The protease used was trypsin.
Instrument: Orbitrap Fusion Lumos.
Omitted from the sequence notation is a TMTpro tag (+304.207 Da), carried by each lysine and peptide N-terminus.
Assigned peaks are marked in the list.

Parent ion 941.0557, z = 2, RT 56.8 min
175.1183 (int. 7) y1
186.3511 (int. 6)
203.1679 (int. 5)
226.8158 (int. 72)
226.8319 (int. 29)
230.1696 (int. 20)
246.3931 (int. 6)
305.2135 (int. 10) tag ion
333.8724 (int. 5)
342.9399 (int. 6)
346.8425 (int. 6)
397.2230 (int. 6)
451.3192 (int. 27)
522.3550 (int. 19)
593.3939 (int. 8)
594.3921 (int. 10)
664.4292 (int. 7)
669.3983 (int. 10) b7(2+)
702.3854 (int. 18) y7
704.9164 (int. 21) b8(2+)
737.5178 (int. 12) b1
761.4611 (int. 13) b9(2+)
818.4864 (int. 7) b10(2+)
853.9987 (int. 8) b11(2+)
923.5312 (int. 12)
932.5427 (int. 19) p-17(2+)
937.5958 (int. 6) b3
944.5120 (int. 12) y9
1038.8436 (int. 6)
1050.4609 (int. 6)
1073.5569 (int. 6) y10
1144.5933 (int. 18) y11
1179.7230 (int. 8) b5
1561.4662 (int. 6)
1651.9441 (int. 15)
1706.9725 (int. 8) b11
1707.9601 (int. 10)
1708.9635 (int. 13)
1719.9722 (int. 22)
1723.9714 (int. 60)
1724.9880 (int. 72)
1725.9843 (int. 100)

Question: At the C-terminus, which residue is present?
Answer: That is arginine (R).

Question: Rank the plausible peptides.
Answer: KAELESAALNAR [99%]

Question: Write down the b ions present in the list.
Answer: b1, b3, b5, b7, b8, b9, b10 and b11.

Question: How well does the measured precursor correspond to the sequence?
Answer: The calculated m/z equals 941.0561; accordingly, the error equals -0.4 ppm.

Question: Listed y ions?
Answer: y1, y7, y9, y10 and y11.

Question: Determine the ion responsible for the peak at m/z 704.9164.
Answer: The annotation at m/z 704.9164 is b8(2+), which stands for the first 8 residues (KAELESAA), charge 2+.